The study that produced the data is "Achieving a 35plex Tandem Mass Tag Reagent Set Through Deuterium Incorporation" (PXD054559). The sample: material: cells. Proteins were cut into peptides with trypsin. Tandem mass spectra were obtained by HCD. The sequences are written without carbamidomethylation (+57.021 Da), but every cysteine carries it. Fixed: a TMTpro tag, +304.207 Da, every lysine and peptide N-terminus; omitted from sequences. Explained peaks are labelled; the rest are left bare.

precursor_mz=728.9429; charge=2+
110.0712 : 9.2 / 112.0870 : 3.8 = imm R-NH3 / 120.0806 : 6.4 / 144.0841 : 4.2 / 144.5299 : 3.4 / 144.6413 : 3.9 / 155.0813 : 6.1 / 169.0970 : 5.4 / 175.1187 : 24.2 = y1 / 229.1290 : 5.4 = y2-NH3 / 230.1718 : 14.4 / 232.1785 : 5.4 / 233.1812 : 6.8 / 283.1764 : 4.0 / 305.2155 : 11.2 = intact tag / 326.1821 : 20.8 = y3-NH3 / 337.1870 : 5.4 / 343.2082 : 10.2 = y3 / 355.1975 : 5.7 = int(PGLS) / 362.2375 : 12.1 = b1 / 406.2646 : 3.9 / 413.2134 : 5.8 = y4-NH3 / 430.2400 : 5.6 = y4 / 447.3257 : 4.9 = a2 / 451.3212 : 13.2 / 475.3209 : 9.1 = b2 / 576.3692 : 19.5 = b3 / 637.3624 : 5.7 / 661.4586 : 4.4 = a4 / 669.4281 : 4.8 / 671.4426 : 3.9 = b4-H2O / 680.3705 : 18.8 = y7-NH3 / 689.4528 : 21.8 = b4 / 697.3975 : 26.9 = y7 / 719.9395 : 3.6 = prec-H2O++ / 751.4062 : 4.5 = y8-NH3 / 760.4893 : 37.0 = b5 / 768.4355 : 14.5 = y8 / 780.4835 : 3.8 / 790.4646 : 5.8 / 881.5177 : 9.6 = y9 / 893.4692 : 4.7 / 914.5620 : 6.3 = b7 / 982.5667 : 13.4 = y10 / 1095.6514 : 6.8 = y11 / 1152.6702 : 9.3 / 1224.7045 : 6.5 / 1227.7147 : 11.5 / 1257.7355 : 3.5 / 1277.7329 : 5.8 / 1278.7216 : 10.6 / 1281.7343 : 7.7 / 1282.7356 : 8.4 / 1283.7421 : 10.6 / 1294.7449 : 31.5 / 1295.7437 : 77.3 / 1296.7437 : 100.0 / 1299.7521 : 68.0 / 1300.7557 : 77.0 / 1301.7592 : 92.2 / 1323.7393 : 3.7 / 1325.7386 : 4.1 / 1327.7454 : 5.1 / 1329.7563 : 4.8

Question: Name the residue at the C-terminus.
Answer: The residue is arginine (R).

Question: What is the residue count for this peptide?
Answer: 12 residues long.

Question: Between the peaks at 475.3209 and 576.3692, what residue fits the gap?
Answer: gap=101.0483; residue=threonine (T); residue mass=101.0477

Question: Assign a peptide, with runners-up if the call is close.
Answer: GLTLAPGLSPAR
Chance of being right: 99%
Competing matches: n/a

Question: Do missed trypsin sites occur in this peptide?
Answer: No.

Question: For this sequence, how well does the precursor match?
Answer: The expected m/z is 728.9440, making the error -1.5 ppm.